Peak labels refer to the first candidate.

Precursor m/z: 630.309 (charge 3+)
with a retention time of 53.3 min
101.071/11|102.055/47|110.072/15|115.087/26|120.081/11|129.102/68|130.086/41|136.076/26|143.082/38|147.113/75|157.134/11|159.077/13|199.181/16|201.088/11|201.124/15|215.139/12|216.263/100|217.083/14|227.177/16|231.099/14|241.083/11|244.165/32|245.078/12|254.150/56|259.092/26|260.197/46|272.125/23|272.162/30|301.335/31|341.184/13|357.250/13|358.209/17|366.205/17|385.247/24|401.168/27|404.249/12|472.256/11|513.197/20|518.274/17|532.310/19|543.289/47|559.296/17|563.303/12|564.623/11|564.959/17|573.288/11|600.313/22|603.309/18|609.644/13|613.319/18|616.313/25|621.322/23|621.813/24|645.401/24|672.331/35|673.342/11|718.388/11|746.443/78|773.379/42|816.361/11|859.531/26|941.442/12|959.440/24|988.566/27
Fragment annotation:
147.113  y1 +K
244.165  y2 +P
358.209  y3 +N
472.256  y4 +N
543.289  y5 +A
672.331  y6 +E
773.379  y7 +T
959.440  y9 +GE
159.077  b2 +GT
272.162  b3 +I
385.247  b4 +L
129.102  y1-18
130.086  y1-17
341.184  y3-17
941.442  y9-18
254.150  b3-18
357.250  a4
102.055  imm(E)
Hits:
#1 GTILISSEEGETEANNPK (prob. 0.99)
Mods: none; Molecular formula: C78H129N21O33; Matched intensity: 38%; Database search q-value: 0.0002; Species: Mus musculus; Order taken from the database: G1-T2, I5-E9, G10-E11

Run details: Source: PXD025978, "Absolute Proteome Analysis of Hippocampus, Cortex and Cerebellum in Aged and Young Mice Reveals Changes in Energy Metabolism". The sample was prepared from Mus musculus. Conditions of this sample: strain: C57BL/10J; extract: SDS lysate, MED FASP LysC and trypsin digest. The peptides result from digestion with trypsin. Acquired on Q Exactive HF with HCD.